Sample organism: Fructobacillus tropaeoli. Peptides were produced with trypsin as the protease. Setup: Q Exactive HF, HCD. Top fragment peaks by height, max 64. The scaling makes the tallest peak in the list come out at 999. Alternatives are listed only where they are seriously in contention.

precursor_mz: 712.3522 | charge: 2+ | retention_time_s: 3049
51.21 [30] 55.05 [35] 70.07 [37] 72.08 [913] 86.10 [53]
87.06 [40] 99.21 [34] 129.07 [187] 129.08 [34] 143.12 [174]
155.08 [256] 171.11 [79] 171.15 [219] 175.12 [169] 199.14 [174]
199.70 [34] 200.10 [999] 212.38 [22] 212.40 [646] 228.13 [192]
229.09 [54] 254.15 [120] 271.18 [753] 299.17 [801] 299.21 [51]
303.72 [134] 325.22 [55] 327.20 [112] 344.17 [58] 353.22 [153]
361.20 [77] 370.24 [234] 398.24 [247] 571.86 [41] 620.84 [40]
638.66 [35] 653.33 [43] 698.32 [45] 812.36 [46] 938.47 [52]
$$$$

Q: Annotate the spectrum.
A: 175.12 is y1, 361.20 is y2, 698.32 is y5, 812.36 is y6, 129.07 is b2, 200.10 is b3, 299.17 is b4, 398.24 is b5, 344.17 is y2-NH3, 271.18 is a4, 370.24 is a5, 143.12 is int AV-CO, 171.11 is int AV, 171.15 is int VV-CO, 199.14 is int VV, 228.13 is int GAV, 327.20 is int GAVV, 72.08 is imm V, 87.06 is imm N

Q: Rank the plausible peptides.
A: AGAVVVDNSSYWR
Estimated probability: 99%